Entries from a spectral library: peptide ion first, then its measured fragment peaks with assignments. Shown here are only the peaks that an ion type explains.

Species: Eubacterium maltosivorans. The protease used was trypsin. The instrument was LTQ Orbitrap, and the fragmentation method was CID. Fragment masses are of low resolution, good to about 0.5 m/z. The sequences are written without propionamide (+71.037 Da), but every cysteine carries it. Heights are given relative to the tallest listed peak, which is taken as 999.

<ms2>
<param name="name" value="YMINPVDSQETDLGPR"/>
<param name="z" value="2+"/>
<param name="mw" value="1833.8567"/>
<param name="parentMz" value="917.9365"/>
<masses>329.40 442.27 714.28 718.40 762.17 770.82 787.63 833.58 1002.64 1117.51 1295.64 1313.52 1393.49 1427.80 1428.78</masses>
<heights>388 136 686 372 324 201 249 95 231 360 143 999 532 589 133</heights>
<ion>"y3" "y4" "y13++" "b6" "y14-H2O++" "y14++" "y7" "b7" "y9" "y10" "y12-H2O" "y12" "b12" "y13" "y13 isotope"</ion>
</ms2>
Probability correct: 99%

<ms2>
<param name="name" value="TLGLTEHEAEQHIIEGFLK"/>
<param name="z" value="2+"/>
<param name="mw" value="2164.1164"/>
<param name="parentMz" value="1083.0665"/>
<masses>464.21 593.44 674.08 706.33 707.33 730.55 819.43 851.59 880.15 881.43 891.15 947.70 952.60 953.50 956.52 976.23 1010.33 1032.69 1063.58 1067.61 1074.30 1209.56 1213.46 1284.71 1346.68 1413.85 1414.89 1459.61 1460.80 1550.91 1551.84 1572.97 1573.88 1701.87 1702.88 1758.83</masses>
<heights>117 104 133 393 104 227 178 185 485 343 375 201 302 706 300 954 999 103 133 258 223 215 163 487 119 373 189 486 205 435 141 544 286 258 275 161</heights>
<ion>"y4" "y5" "b12++" "y6" "y6 isotope" "b13++" "y7" "b15++" "b16++" "b8" "y15++" "y16++" "b9" "b17++" "y8" "y17++" "b18++" "y18++" "b10-H2O" "y9-NH3" "prec-H2O++" "b11" "y10" "y11" "b12" "y12" "y12 isotope" "b13" "b13 isotope" "y13" "y13 isotope" "b14" "b14 isotope" "b15" "b15 isotope" "b16"</ion>
</ms2>
Probability correct: 99%

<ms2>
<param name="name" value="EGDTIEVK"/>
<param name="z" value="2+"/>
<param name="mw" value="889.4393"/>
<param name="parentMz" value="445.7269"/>
<masses>130.08 147.15 246.23 357.34 375.21 385.10 436.68 488.49 627.23</masses>
<heights>28 190 157 33 775 233 999 131 186</heights>
<ion>"y1-NH3" "y1" "y2" "y3-H2O" "y3" "b4-H2O" "prec-H2O++" "y4" "b6-H2O"</ion>
</ms2>
Probability correct: 98%

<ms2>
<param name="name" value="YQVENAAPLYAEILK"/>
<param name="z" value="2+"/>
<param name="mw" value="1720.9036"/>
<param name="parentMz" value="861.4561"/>
<masses>292.08 391.14 705.25 736.28 759.35 776.32 849.44 946.50 947.30 986.50 1017.52 1202.69 1430.73</masses>
<heights>173 89 196 102 380 233 382 999 70 62 695 303 379</heights>
<ion>"b2" "b3" "b6" "y6" "b7-NH3" "b7" "y7" "y8" "y8 isotope" "b9" "y9" "y11" "y13"</ion>
</ms2>
Probability correct: 99%